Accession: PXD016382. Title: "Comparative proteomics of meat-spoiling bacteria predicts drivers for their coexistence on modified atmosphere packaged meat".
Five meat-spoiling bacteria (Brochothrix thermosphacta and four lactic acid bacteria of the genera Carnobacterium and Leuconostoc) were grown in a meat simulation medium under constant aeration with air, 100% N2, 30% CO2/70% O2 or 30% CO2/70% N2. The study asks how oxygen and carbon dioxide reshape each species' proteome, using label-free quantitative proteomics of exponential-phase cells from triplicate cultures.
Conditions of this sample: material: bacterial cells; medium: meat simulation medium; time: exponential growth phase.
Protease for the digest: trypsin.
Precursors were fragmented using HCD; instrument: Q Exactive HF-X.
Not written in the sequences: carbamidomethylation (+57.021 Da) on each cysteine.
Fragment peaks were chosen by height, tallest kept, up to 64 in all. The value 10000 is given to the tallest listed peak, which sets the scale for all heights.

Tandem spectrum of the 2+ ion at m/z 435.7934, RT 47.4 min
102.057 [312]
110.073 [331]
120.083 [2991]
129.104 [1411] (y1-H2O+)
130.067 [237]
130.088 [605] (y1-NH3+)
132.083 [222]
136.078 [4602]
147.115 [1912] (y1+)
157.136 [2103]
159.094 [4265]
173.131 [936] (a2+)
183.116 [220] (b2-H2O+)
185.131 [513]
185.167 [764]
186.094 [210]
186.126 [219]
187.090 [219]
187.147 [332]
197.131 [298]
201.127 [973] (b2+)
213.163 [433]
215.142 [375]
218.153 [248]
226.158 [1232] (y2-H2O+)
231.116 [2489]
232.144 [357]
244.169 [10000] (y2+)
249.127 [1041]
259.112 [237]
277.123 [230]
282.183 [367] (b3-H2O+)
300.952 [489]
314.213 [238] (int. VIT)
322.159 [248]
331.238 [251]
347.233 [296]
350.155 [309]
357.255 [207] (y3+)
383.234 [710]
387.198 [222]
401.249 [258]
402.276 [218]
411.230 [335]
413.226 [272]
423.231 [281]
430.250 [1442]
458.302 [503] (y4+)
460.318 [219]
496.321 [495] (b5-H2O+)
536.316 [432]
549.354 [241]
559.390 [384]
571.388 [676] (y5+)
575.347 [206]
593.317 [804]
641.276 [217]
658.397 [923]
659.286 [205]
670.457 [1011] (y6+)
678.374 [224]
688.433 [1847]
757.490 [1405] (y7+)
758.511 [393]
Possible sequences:
* ISVITIPK (confidence 99%)
Modified residues: none | Chemical formula: C41H75N9O11 | Calculated monoisotopic mass: 869.5586 Da | Mass error: +15.7 ppm | Cleavages seen: 7 of 7 | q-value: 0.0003 | From protein: Flagellar protein FlbD (RAK27_05110, A0AAW9K453) | Location: 41-48 | Protein's organism: Carnobacterium maltaromaticum | Observed mass: 869.572 Da | Order not shown by the fragments: none
Likely co-fragmented peptide: AIEVLSIK (2+, m/z 436.78): 185.131 (b2+), 347.233 (y3+), 460.318 (y4+), 559.390 (y5+), 688.433 (y6+)